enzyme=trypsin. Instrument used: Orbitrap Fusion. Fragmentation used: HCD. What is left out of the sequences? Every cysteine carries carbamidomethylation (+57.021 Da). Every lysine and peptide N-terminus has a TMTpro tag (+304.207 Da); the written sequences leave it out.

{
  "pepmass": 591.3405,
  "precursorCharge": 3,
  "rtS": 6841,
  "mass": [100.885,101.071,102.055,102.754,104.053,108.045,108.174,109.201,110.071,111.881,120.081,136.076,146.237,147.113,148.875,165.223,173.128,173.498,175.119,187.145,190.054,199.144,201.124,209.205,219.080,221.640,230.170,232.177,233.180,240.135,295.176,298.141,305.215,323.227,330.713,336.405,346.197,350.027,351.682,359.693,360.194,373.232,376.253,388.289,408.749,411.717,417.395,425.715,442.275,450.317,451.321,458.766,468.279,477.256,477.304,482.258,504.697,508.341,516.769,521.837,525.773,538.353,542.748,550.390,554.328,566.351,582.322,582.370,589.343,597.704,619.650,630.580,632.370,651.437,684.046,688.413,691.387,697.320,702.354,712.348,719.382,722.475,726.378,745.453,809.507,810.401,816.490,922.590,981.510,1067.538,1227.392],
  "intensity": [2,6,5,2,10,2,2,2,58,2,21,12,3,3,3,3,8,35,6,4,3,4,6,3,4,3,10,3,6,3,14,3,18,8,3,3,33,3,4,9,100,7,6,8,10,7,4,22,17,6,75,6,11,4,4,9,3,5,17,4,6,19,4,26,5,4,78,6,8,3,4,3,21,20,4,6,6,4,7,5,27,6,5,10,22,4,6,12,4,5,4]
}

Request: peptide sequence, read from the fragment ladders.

Precursor (3+) at m/z 591.3405: neutral mass 1771.000 Da.

Reading the y ions from the C-terminus, with water plus a proton (19.018) as the start:
y1 451.321: +432.303 = K(+304.21)
y2 550.390: +99.069 = V
y3 651.437: +101.047 = T
y4 722.475: +71.038 = A
y5 809.507: +87.032 = S
y6 922.590: +113.083 = L/I
From: last y ion; to: whole peptide (MH+); difference: 849.42 = a gap that this step does not resolve

b ladder as read from the N-terminus, with a proton (1.007) as the base:
b1 468.279: +467.272 = Y with the terminal +304.21
b2 582.322: +114.043 = N
b3 719.382: +137.060 = H

The complement of y 922.590 lies 131.04 from b 719.382: M

Match = YNHMLSATVK, mass (calc.) = 1770.995 Da. Note that the steps do not separate L from I.

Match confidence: 99%
Peak labels: 451.321 y1, 550.390 y2, 651.437 y3, 722.475 y4, 809.507 y5, 922.590 y6, 468.279 b1, 582.322 b2, 719.382 b3, 360.194 b3++, 425.715 b4++, 482.258 b5++, 525.773 b6++, 702.354 b3-NH3, 351.682 b3-NH3++, 516.769 b6-H2O++, 554.328 a2, 691.387 a3, 173.128 LS-CO internal, 201.124 LS internal, 104.053 imm M, 110.071 imm H, 136.076 imm Y, 305.215 whole tag